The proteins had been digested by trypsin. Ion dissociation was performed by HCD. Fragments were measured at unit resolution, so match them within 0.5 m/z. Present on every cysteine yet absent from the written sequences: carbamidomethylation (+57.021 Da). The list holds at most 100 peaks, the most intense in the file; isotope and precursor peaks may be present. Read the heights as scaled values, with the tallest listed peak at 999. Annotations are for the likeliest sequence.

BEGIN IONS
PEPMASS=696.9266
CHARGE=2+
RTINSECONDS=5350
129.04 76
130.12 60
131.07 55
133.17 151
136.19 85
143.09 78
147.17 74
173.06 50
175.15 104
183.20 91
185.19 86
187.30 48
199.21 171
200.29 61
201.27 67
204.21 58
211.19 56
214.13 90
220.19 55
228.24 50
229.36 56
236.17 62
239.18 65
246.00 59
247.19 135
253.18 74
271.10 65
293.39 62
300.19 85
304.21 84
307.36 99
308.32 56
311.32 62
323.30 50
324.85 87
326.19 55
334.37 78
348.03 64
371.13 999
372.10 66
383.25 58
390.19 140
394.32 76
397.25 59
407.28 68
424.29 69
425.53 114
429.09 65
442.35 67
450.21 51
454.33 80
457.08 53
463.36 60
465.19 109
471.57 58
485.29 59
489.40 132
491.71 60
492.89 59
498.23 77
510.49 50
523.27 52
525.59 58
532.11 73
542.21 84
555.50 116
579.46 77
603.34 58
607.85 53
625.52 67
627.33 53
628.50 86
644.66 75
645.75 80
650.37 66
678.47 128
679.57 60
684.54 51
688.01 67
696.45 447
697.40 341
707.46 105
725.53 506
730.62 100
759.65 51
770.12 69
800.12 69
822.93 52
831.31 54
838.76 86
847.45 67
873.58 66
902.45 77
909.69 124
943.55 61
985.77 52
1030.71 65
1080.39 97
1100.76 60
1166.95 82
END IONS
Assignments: y7 at 725.53, a2 at 199.21, y9 at 909.69, b6 at 555.50, y7-18 at 707.46, y6 at 628.50, y8 at 838.76, y12 at 1166.95, y1 at 147.17, y4-18 at 442.35
Call: LLSGLALPPAAELK (confidence 0.98)
Modifications: none
Elemental formula: C65H113N15O18
Calculated mass: 1391.8388 Da
Precursor mass error: -0.1 ppm
Matched intensity: 15%
Backbone bonds with an ion: 6 of 13
Protein match: Extracellular nuclease, putative (DR_B0067, Q9RZQ3)
Protein positions: 342-355
Residues whose order the peaks leave open: S3-L5, P9-L13